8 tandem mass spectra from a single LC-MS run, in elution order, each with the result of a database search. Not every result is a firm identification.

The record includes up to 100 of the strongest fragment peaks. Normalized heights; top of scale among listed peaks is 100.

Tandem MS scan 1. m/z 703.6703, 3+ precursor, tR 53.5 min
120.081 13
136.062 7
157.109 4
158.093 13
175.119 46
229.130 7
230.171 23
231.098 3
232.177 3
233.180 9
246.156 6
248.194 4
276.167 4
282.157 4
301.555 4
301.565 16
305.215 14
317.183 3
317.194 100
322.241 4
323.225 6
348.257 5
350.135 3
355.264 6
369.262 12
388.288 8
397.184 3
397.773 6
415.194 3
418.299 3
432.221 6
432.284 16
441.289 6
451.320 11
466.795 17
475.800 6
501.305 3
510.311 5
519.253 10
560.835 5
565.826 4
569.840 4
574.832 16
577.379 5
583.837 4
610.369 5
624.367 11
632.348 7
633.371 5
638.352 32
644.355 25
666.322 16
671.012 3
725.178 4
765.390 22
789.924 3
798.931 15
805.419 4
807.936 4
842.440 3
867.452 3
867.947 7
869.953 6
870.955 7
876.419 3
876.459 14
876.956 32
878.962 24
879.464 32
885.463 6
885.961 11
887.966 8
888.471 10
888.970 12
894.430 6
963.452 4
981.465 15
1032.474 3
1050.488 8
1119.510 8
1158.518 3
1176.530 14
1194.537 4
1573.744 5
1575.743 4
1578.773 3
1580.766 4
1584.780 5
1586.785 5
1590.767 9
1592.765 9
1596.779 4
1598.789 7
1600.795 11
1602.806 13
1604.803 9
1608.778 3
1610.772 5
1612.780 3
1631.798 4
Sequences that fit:
1. [TMTpro]-K[TMTpro]GS[Phospho]SS[Phospho]EVFSDAAR	60%
2. [TMTpro]-K[TMTpro]GS[Phospho]S[Phospho]SEVFSDAAR	35%
Source protein: Rho GTPase-activating protein 21 (Arhgap21, Q6DFV3) | Observed mass: 2107.989 Da
Peak labels, assuming the first: 175.119: y1 | 246.156: y2 | 317.194: y3 | 432.221: y4 | 519.253: y5 | 666.322: y6 | 765.390: y7 | 894.430: y8 | 369.262: b1^2 | 397.773: b2^2 | 157.109: y1-18 | 158.093: y1-17 | 229.130: y2-17 | 415.194: y4-17 | 876.419: y8-18 | 963.452: y9-98 | 1050.488: y10-98 | 432.284: b3-98^2 | 475.800: b4-98^2 | 671.012: parent-98^3 | 350.135: int. FSD | 120.081: imm(F) | 305.215: tag ion

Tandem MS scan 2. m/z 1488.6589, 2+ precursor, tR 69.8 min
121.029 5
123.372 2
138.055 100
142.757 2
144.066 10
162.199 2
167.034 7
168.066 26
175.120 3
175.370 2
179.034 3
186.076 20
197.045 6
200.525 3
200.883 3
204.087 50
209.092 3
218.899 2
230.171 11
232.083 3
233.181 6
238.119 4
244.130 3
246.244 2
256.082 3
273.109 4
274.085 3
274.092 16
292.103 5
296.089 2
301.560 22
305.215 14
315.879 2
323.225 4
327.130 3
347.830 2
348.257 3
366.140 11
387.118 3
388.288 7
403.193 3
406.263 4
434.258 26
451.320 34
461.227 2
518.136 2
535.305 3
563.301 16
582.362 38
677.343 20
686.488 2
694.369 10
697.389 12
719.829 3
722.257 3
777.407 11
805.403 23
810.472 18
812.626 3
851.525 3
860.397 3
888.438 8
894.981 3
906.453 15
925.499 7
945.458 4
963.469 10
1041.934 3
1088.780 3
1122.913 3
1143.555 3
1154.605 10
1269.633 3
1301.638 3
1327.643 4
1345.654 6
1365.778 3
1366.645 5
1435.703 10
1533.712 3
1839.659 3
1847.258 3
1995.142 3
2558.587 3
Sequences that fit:
1. [TMTpro]-EENQTGPTTT[Phospho]PS[Phospho]DTQDLDMK[TMTpro]	65%
2. [TMTpro]-EENQTGPT[Phospho]TTPS[Phospho]DTQDLDMK[TMTpro]	15%
3. [TMTpro]-EENQTGPTT[Phospho]TPS[Phospho]DTQDLDMK[TMTpro]	15%
Source protein: Paralemmin-1 (Palm, Q9Z0P4) | Observed mass: 2975.303 Da
Peak labels, assuming the first: 451.320: y1 | 582.362: y2 | 697.389: y3 | 810.472: y4 | 925.499: y5 | 1154.605: y7 | 1269.633: y8 | 434.258: b1 | 563.301: b2 | 677.343: b3 | 805.403: b4 | 906.453: b5 | 963.469: b6 | 1435.703: y10-98 | 888.438: b5-18 | 945.458: b6-18 | 1143.555: b8-18 | 1345.654: b10-98 | 406.263: a1 | 535.305: a2 | 777.407: a4 | 305.215: tag ion

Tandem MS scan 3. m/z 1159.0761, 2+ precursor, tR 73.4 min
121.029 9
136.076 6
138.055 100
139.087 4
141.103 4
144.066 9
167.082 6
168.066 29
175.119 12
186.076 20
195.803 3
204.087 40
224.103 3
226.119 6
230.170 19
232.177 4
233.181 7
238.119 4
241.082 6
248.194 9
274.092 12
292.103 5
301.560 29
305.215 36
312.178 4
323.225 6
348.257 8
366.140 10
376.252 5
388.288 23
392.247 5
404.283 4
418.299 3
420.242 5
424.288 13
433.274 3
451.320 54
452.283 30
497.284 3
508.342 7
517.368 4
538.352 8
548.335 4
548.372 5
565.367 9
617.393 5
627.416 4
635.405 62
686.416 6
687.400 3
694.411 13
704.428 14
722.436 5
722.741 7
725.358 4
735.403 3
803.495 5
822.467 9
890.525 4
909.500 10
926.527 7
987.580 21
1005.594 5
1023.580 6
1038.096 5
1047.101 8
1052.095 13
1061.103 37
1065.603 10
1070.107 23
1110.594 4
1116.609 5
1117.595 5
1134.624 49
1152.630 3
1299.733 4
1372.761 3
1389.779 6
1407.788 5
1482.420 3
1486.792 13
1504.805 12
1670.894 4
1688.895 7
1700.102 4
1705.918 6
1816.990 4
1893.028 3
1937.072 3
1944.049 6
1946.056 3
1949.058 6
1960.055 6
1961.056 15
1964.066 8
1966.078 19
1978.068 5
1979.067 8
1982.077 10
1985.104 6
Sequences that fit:
1. [TMTpro]-FLEQSRS[Phospho]PSVS[Phospho]PSK[TMTpro]	80%
2. [TMTpro]-FLEQSRS[Phospho]PS[Phospho]VSPSK[TMTpro]	20%
Source protein: Syndetin (Vps50, Q8CI71) | Observed mass: 2316.138 Da
Peak labels, assuming the first: 451.320: y1 | 538.352: y2 | 635.405: y3 | 452.283: b1 | 565.367: b2 | 694.411: b3 | 822.467: b4 | 909.500: b5 | 1065.603: b6 | 617.393: y3-18 | 704.428: y4-98 | 803.495: y5-98 | 890.525: y6-98 | 987.580: y7-98 | 1134.624: b7-98 | 424.288: a1 | 305.215: tag ion

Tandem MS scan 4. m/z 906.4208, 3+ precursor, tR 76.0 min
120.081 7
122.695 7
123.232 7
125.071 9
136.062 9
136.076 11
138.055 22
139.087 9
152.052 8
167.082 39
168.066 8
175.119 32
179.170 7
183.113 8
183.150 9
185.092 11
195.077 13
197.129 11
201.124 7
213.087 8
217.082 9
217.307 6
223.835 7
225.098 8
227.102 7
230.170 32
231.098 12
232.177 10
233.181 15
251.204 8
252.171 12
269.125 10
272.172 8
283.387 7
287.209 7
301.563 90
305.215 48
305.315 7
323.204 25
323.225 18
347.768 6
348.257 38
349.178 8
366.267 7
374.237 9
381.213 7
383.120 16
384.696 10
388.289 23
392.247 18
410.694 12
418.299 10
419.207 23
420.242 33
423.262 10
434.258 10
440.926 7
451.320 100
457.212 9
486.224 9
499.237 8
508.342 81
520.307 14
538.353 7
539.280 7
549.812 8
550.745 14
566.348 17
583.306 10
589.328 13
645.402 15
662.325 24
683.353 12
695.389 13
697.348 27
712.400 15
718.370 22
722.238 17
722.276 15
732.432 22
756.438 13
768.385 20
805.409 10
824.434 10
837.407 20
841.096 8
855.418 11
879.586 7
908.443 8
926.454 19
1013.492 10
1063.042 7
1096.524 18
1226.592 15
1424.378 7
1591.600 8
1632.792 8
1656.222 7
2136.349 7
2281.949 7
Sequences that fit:
1. [TMTpro]-DYNASASTIS[Phospho]PPSSMEEDK[TMTpro]	65%
2. [TMTpro]-DYNASAST[Phospho]ISPPSSMEEDK[TMTpro]	25%
Source protein: Microtubule-associated protein 1B (Map1b, P14873) | Observed mass: 2716.241 Da
Peak labels, assuming the first: 451.320: y1 | 566.348: y2 | 695.389: y3 | 824.434: y4 | 1226.592: y8 | 662.325: y9^2 | 420.242: b1 | 583.306: b2 | 697.348: b3 | 768.385: b4 | 855.418: b5 | 926.454: b6 | 1013.492: b7 | 837.407: b5-18 | 908.443: b6-18 | 1096.524: b8-18 | 392.247: a1 | 136.076: imm(Y) | 305.215: tag ion

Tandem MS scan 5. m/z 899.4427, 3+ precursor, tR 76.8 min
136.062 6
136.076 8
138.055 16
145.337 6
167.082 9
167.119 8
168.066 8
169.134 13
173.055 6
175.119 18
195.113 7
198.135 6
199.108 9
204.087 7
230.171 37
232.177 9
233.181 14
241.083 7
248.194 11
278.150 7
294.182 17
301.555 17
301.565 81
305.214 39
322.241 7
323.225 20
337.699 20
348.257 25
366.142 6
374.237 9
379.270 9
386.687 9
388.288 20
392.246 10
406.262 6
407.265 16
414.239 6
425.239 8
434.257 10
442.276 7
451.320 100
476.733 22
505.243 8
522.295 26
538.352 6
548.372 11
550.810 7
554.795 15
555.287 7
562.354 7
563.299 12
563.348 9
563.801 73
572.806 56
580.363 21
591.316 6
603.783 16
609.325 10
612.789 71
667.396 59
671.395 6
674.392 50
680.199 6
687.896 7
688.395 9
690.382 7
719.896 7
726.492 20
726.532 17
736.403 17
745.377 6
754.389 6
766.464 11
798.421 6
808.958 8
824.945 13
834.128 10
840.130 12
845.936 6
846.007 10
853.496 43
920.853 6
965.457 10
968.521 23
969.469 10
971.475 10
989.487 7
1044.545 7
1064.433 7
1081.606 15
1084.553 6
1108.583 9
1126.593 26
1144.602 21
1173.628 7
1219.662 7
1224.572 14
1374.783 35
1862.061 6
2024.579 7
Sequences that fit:
1. [TMTpro]-SGRS[Phospho]PT[Phospho]GNTPPVIDSVSEK[TMTpro]	85%
2. [TMTpro]-S[Phospho]GRSPT[Phospho]GNTPPVIDSVSEK[TMTpro]	15%
Calculated mass: 2695.3116 Da | Source protein: Adenomatous polyposis coli protein (Apc, Q61315) | Observed mass: 2695.306 Da
Peak labels, assuming the first: 451.320: y1 | 580.363: y2 | 667.396: y3 | 766.464: y4 | 853.496: y5 | 968.521: y6 | 1081.606: y7 | 1374.783: y10 | 687.896: y10^2 | 392.246: b1 | 386.687: b4^2 | 562.354: y2-18 | 294.182: b3-18^2 | 674.392: b4-98 | 337.699: b4-98^2 | 476.733: b6-98^2 | 505.243: b7-98^2 | 1224.572: b9-98 | 612.789: b9-98^2 | 407.265: int. PPVI | 425.239: int. PVID | 522.295: int. PPVID | 609.325: int. PPVIDS | 305.214: tag ion | 688.395: y10^2 M+1

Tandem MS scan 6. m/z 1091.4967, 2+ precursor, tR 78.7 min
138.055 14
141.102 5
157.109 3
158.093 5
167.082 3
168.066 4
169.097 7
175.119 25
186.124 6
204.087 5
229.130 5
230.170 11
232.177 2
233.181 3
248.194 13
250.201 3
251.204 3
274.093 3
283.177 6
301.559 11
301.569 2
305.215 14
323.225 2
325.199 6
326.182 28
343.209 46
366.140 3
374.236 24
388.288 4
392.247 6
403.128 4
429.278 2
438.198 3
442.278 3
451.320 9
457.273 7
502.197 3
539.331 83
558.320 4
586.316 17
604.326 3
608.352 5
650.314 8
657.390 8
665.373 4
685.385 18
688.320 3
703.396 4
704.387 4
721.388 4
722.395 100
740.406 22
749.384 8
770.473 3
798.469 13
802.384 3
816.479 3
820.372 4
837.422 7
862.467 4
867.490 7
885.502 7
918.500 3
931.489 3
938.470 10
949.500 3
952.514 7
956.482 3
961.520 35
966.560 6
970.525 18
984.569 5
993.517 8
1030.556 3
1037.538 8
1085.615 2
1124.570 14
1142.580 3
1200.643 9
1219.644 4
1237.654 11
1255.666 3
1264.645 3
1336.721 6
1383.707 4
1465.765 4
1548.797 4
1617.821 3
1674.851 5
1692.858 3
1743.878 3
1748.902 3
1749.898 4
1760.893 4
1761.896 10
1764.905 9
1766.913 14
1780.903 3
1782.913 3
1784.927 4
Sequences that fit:
1. [TMTpro]-S[Phospho]M[Oxidation]EVLSVTDGGS[Phospho]PVPAR	99%
Calculated mass: 2180.9751 Da | Source protein: Serine/threonine-protein kinase BRSK2 (Brsk2, Q69Z98) | Observed mass: 2180.979 Da
Peak labels: 175.119: y1 | 343.209: y3 | 442.278: y4 | 539.331: y5 | 820.372: y8 | 157.109: y1-18 | 158.093: y1-17 | 229.130: y2-17 | 325.199: y3-18 | 326.182: y3-17 | 608.352: y6-98 | 688.320: y6-18 | 665.373: y7-98 | 722.395: y8-98 | 837.422: y9-98 | 938.470: y10-98 | 1037.538: y11-98 | 1124.570: y12-98 | 1237.654: y13-98 | 1336.721: y14-98 | 1465.765: y15-98 | 650.314: b3-98 | 749.384: b4-98 | 862.467: b5-98 | 949.500: b6-98 | 1264.645: b9-98 | 141.102: int. PA-28 | 169.097: int. PA | 305.215: tag ion

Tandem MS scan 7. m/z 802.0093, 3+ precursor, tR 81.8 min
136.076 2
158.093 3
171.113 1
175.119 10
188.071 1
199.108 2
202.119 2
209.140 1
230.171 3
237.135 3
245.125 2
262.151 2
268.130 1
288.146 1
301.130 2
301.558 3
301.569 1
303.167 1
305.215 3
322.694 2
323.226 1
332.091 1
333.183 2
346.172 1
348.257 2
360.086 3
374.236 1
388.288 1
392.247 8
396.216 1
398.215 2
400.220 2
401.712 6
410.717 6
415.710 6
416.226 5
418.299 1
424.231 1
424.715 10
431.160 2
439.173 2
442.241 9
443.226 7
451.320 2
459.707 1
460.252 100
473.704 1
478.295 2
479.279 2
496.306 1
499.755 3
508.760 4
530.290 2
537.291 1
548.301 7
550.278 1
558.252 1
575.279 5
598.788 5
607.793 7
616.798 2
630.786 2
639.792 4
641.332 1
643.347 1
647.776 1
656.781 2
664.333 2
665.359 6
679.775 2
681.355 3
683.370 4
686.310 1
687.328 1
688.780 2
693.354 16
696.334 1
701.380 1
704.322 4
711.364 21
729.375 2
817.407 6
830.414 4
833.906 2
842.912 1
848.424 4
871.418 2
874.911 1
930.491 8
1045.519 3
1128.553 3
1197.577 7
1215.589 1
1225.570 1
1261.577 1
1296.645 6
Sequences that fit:
1. [TMTpro]-SSS[Phospho]YHVS[Phospho]M[Oxidation]DLLEDPTSR	95%
Calculated mass: 2403.0027 Da | Source protein: Sodium channel protein type 2 subunit alpha (Scn2a, B1AWN6) | Observed mass: 2403.006 Da
Peak labels: 175.119: y1 | 262.151: y2 | 460.252: y4 | 575.279: y5 | 288.146: y5^2 | 704.322: y6 | 817.407: y7 | 930.491: y8 | 1045.519: y9 | 392.247: b1 | 479.279: b2 | 473.704: b5^2 | 158.093: y1-17 | 245.125: y2-17 | 346.172: y3-17 | 442.241: y4-18 | 443.226: y4-17 | 558.252: y5-17 | 686.310: y6-18 | 1128.553: y10-64 | 1261.577: y11-98 | 548.301: b3-98 | 711.364: b4-98 | 848.424: b5-98 | 424.715: b5-98^2 | 688.780: b9-98^2 | 171.113: int. PT-28 | 199.108: int. PT | 209.140: int. HV-28 | 237.135: int. HV | 301.130: int. YH | 136.076: imm(Y) | 305.215: tag ion

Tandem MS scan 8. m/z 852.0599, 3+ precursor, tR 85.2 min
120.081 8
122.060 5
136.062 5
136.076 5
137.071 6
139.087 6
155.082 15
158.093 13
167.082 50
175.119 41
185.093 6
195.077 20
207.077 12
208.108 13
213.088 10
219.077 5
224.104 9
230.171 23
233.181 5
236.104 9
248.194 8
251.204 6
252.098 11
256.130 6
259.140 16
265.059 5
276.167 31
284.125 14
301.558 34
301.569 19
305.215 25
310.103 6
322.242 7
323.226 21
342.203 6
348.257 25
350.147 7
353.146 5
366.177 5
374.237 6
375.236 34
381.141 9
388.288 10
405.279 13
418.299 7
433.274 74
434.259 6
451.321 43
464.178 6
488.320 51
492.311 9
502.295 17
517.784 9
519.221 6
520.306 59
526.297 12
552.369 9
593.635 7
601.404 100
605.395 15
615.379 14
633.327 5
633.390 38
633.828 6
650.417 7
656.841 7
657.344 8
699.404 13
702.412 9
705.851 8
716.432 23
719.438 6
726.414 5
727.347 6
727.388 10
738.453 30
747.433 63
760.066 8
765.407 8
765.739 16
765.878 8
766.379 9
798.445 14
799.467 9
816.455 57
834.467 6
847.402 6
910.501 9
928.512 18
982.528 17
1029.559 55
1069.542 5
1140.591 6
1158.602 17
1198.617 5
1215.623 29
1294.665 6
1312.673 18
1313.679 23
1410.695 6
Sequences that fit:
1. [TMTpro]-QSLNS[Phospho]PS[Phospho]PGETEM[Oxidation]DLLVTR	70%
2. [TMTpro]-QSLNSPS[Phospho]PGET[Phospho]EM[Oxidation]DLLVTR	15%
Observed mass: 2553.158 Da
Peak labels, assuming the first: 175.119: y1 | 276.167: y2 | 375.236: y3 | 488.320: y4 | 601.404: y5 | 716.432: y6 | 433.274: b1 | 520.306: b2 | 633.390: b3 | 747.433: b4 | 158.093: y1-17 | 259.140: y2-17 | 699.404: y6-17 | 799.467: y7-64 | 928.512: y8-64 | 1029.559: y9-64 | 1158.602: y10-64 | 1215.623: y11-64 | 1312.673: y12-64 | 502.295: b2-18 | 615.379: b3-18 | 816.455: b5-98 | 405.279: a1 | 492.311: a2 | 605.395: a3 | 719.438: a4 | 155.082: int. PG | 265.059: int. S[Phospho]P | 284.125: int. PGE | 342.203: int. DLL | 305.215: tag ion | 1313.679: y12-64 M+1

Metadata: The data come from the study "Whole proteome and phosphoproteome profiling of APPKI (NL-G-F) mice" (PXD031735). The sample was taken from Mus musculus. Recorded for this sample: material: brain. Proteolytic enzyme: trypsin. Data were collected with HCD fragmentation on Q Exactive HF.